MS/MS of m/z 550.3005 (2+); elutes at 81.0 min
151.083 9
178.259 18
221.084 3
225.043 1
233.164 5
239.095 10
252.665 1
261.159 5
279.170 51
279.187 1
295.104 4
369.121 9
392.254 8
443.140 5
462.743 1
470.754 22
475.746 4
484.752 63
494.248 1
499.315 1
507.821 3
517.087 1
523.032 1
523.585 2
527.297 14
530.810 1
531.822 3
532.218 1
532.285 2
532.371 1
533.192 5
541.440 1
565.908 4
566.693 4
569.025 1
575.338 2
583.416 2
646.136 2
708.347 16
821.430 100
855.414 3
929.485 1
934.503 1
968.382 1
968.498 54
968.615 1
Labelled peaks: 279.170 [y2], 392.254 [y3], 929.485 [y7], 494.248 [b4], 708.347 [b6], 821.430 [b7], 968.498 [b8], 484.752 [b8^2], 261.159 [y2-18], 475.746 [b8-18^2]
Candidate peptides: {"GLWHDVIFI": "very strong, 99%"}
Modified residues: none
Theoretical neutral mass: 1098.5862 Da
Intensity explained: 67%
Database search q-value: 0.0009
Protein: Laminin subunit alpha-4 (LAMA4, Q16363)
Location: 1551-1559
Taxon: Homo sapiens
Neutral mass: 1098.586 Da
Residues whose order the peaks leave open: G1-L2, W3-H4, D5-V6

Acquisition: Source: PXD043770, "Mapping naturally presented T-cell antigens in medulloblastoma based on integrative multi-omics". organism=Homo sapiens. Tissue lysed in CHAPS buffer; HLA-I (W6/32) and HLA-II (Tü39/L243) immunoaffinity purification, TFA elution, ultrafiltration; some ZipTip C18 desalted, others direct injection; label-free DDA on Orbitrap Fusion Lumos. The sample: material: brain tumor tissue; clinical group: medulloblastoma; extract: HLA class I immunoprecipitation (W6/32). Enzyme: none (no digestion step). Mass spectrometer: Orbitrap Fusion Lumos. Fragmentation method: CID.